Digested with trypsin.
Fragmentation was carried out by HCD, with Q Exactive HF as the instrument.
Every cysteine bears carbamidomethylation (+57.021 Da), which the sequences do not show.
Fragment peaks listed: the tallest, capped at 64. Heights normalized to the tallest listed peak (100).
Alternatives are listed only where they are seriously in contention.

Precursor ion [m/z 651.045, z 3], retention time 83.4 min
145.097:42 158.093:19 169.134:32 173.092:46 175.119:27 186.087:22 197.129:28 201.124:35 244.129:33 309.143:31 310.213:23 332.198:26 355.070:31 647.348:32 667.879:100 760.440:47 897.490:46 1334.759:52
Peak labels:
- y1 +R, 175.119
- y5, 647.348
- y6 +L, 760.440
- y7 +H, 897.490
- y11, 1334.759
- y11++, 667.879
- b2 +TA, 173.092
- b3 +A, 244.129
- y1-NH3, 158.093
- a2, 145.097
- internal PV-CO, 169.134
- internal PV, 197.129
- internal LPV, 310.213
- internal AFL, 332.198
Sequences that fit:
1) TAAFLLPVLQHLLDFPR [good]
PTMs: none; Molecular formula: C94H147N23O22; Bonds covered: 7 of 16; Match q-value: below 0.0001; Observed mass: 1950.113 Da; Order not shown by the fragments: T1-A2, F4-L6, P7-Q10, L13-P16